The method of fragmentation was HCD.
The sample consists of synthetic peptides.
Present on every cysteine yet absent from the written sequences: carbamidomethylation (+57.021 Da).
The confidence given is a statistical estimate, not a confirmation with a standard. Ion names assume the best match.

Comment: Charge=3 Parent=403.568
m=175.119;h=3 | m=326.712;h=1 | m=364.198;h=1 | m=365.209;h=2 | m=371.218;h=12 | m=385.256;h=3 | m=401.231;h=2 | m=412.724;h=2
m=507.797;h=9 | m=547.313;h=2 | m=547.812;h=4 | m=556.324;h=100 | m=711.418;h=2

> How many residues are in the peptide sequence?
Residues: 10.

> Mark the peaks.
175.119 y1 +R, 385.256 y3 +PL, 711.418 y6 +PTQ, 507.797 y8^2 +FR, 556.324 y9^2 +P, 371.218 y9^3, 412.724 b7^2, 547.313 y9-18^2, 547.812 y9-17^2, 401.231 internal PFR

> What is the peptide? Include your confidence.
PPFRPTQPLR [very high]